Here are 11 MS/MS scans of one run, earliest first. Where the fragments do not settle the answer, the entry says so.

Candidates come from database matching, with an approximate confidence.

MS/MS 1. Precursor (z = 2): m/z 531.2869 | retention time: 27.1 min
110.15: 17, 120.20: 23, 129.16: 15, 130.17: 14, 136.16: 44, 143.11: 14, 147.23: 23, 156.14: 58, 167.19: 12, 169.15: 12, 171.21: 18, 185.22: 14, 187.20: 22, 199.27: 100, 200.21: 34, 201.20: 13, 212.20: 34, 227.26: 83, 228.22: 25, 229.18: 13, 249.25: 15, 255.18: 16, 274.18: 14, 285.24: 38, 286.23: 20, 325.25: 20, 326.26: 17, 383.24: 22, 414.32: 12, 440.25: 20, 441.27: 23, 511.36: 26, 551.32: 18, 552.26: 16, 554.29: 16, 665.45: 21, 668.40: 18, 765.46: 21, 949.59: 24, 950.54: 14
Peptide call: IGNLISDAMK
Match confidence: 65%
Explained peaks: y1-18 at 129.16, a2 at 143.11, y1 at 147.23, b2 at 171.21, b3 at 285.24, b5 at 511.36, y5 at 551.32

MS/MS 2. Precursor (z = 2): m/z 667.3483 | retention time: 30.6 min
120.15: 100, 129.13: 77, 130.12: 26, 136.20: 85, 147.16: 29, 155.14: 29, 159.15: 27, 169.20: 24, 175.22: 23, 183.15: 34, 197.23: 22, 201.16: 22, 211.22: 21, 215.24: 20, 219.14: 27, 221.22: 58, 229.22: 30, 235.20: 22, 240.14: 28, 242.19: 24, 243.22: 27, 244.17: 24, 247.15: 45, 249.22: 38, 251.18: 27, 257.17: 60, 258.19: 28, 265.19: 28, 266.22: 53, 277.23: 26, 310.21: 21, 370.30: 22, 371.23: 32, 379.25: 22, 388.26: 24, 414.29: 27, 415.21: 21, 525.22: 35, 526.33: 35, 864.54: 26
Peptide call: GAQYLYLHQQL
Match confidence: 80%
Explained peaks: b2 at 129.13, imm(Y) at 136.20, a3 at 229.22, b3-17 at 240.14, y2-18 at 242.19, y2-17 at 243.22, b3 at 257.17, y3-18 at 370.30, y3 at 388.26, y4 at 525.22

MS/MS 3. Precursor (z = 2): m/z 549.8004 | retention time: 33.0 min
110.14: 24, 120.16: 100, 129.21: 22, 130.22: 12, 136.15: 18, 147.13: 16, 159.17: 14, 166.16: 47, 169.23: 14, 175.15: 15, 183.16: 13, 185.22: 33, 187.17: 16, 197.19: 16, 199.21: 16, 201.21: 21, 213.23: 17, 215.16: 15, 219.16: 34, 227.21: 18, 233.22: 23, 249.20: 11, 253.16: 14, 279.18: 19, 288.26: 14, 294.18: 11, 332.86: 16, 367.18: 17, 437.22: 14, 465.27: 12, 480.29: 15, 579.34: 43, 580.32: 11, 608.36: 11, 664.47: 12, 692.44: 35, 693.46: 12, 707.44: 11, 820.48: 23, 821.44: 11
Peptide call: LVDHNIQIF
Match confidence: 99%
PTMs: none
Order not fixed by the main ion series: L1-V2, D3-H4
Explained peaks: imm(H) at 110.14, imm(F) at 120.16, y1 at 166.16, a2 at 185.22, b2 at 213.23, b4(2+) at 233.22, y2 at 279.18, b4 at 465.27, b5 at 579.34, b5+i at 580.32, a6 at 664.47, b6 at 692.44, b6+i at 693.46, b7 at 820.48, b7+i at 821.44

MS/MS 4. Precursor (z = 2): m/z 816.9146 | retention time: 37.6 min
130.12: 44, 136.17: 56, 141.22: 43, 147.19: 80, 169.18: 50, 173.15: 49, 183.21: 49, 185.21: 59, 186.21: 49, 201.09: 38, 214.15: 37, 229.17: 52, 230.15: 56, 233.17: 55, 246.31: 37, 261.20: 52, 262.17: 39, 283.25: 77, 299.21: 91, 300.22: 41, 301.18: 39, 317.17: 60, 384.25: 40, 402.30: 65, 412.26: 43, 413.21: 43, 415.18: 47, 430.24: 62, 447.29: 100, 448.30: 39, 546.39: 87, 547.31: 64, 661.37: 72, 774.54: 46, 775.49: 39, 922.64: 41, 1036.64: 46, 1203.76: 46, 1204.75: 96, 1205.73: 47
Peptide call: LN(deam)GGSPANFLDVGGSVK
Match confidence: 98%
PTMs: deamidation on N2
Order not fixed by the main ion series: L1-N2, G3-S5, P6-F9, G13-S15
Explained peaks: y1 at 147.19, a2 at 201.09, b2 at 229.17, y2 at 246.31, a5 at 402.30, b5-18 at 412.26, b5-17 at 413.21, b5 at 430.24, y5 at 447.29, y5+i at 448.30, y6 at 546.39, y7 at 661.37, y8 at 774.54, y12 at 1203.76

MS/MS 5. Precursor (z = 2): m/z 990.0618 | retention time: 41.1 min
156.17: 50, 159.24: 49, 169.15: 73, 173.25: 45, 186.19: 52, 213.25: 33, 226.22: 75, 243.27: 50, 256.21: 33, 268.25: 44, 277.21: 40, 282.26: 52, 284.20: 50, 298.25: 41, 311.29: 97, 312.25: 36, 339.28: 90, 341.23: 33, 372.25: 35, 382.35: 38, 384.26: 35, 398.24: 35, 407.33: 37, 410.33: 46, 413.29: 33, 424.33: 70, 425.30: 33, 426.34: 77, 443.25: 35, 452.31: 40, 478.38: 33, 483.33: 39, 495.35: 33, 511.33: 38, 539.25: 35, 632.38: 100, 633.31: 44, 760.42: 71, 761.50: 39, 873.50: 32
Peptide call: LGPALATGNVIVLKPAEQTS
Match confidence: 85%
PTMs: none
Order not fixed by the main ion series: L1-P3, A6-V12, P15-S20
Explained peaks: b3 at 268.25, b4 at 339.28, b5 at 452.31, y6 at 632.38, y6+i at 633.31, y7 at 760.42, y7+i at 761.50, y8 at 873.50

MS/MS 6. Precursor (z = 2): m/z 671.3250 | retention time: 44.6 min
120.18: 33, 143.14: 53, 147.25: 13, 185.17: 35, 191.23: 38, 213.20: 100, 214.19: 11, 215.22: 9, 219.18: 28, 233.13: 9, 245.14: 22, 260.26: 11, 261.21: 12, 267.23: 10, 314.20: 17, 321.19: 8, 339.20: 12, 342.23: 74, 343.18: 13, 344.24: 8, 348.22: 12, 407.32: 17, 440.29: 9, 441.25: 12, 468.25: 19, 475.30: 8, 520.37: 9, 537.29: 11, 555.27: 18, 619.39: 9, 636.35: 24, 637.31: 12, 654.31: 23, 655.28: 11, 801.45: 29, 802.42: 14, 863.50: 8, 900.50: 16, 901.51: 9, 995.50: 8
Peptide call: SMEMEDVIFLK
Match confidence: 99%
PTMs: none
Order not fixed by the main ion series: S1-M2, E5-D6
Explained peaks: imm(F) at 120.18, y1 at 147.25, a2 at 191.23, b2 at 219.18, y2 at 260.26, b3 at 348.22, y3 at 407.32, y4 at 520.37, y5 at 619.39, y7 at 863.50

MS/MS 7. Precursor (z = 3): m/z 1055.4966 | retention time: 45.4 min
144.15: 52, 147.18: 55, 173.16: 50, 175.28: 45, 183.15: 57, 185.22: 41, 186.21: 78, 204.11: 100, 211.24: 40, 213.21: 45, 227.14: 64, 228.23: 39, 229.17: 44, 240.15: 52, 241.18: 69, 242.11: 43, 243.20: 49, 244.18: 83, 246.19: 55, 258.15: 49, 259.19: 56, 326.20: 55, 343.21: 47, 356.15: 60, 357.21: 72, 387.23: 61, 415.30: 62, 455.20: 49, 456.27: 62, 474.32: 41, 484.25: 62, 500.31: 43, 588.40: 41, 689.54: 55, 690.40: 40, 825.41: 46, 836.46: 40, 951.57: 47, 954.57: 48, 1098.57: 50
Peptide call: IKEEPIDEPEEQLEEEQFDFTNVEVK at M+1
Match confidence: 60%
Other contenders: IKEEPIDEPEEQ(deam)LEEEQFDFTNVEVK [20%]; IKEEPIDEPEEQLEEEQ(deam)FDFTNVEVK [20%]
A deamidated peptide is hard to tell from a heavier isotope of the unmodified one.
Explained peaks for the first candidate: y1 at 147.18, b3(2+) at 186.21, y2 at 246.19, a3 at 343.21, y4 at 474.32, b4 at 500.31, y5 at 588.40, y6 at 689.54, b7 at 825.41, y7 at 836.46, y8 at 951.57, b8 at 954.57, y9 at 1098.57

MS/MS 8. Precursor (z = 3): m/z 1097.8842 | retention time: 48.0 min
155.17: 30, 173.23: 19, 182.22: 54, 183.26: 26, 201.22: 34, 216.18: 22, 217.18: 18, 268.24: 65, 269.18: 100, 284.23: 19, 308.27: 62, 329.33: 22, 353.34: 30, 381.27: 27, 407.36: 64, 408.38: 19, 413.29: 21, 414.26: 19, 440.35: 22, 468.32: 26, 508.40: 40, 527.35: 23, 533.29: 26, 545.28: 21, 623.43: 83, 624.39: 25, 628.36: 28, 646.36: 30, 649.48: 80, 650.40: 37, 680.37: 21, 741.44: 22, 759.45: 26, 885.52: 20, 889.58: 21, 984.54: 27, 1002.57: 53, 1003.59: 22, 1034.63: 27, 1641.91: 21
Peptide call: LTSESQISGVPPIVTDGPGAEGPHTNTPGLLSY
Match confidence: 60%
Explained peaks: y1 at 182.22, b4(2+) at 216.18, y2 at 269.18, b3-18 at 284.23, b4-18 at 413.29, b6-18 at 628.36, b6 at 646.36, y6 at 649.48, y6+i at 650.40, b7-18 at 741.44, b7 at 759.45, b9-18 at 885.52, b10-18 at 984.54, b10 at 1002.57, b10+i at 1003.59

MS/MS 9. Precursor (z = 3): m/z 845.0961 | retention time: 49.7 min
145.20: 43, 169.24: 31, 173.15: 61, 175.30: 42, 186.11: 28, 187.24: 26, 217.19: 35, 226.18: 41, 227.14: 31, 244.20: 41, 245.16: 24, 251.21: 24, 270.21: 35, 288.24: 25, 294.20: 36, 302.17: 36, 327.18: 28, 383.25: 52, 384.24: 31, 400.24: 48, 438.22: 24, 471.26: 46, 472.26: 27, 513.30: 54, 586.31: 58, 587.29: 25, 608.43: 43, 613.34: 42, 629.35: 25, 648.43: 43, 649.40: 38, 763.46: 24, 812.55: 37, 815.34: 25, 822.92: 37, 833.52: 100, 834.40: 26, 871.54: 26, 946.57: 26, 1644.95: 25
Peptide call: QDTQGVIFPPVYEILPQHHLDS
Match confidence: 90%
PTMs: none
Order not fixed by the main ion series: Q1-D2, T3-V6, I7-F8, P9-I14, P16-Q17, H19-S22
Explained peaks: b2-18 at 226.18, b2 at 244.20, b3-18 at 327.18, y4 at 471.26, b5-17 at 513.30, y5 at 608.43, b6 at 629.35, y7-18 at 815.34, y14(2+) at 822.92, y7 at 833.52, y7+i at 834.40, b8-18 at 871.54, y8 at 946.57, y14 at 1644.95

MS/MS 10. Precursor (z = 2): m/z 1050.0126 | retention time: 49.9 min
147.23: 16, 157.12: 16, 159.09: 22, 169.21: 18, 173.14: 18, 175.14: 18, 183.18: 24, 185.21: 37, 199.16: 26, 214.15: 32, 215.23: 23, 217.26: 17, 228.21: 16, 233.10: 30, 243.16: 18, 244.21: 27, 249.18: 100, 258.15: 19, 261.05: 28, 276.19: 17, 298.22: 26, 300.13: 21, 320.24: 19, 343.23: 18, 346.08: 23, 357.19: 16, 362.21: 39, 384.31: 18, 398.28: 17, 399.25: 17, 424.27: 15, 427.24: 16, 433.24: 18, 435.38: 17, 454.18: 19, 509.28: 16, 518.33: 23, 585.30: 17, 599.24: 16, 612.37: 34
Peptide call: TM(ox)IFNPLENNMLFIEEK
Match confidence: 55%
Other contenders: TMIFNPLENNM(ox)LFIEEK [15%]
The peaks do not settle the modification site.
Explained peaks for the first candidate: y1 at 147.23, b2 at 249.18, y2-18 at 258.15, y2 at 276.19, b3 at 362.21, b4 at 509.28, y4 at 518.33

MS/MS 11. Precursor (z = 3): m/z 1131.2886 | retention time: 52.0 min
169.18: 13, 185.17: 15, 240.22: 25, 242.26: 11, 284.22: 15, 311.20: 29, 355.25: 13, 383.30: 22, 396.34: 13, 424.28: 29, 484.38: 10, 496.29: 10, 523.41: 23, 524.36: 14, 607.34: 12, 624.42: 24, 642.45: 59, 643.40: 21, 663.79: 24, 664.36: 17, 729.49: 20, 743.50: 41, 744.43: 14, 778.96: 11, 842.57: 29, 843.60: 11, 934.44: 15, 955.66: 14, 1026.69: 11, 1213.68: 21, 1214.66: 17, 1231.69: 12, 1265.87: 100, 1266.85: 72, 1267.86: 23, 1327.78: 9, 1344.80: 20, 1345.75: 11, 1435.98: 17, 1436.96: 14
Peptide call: LADEGGYNNPLSLLVSGAIAGIPAAALVTPADVIK at M+1
Match confidence: 90%
PTMs: none
Order not fixed by the main ion series: L1-A2, D3-N9, P10-S12, S16-A20, G21-I22, P23-A25, P30-K35
Explained peaks: b2 at 185.17, y2-18 at 242.26, y6-18 at 624.42, y6 at 642.45, y6+i at 643.40, b14(2+) at 729.49, y7 at 743.50, y7+i at 744.43, b15(2+) at 778.96, y8 at 842.57, y8+i at 843.60, b9 at 934.44, y9 at 955.66, y10 at 1026.69, b12-18 at 1213.68, b12-18+i at 1214.66, b12 at 1231.69, y13 at 1265.87, y13+i at 1266.85, b13 at 1344.80, b13+i at 1345.75, y15 at 1435.98, y15+i at 1436.96

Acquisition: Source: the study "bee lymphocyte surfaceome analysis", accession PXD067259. Sample species: Apis mellifera. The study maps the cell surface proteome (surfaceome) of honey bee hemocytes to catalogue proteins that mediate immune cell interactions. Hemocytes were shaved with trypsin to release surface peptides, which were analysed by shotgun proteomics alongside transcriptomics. Sample conditions: material: hemocytes; extract: cell-surface tryptic shaving peptides. Digest: trypsin. The fragmentation method was HCD, and the measurements were made on Orbitrap Exploris 240. Low-resolution MS/MS; allow 0.5 m/z on fragment masses.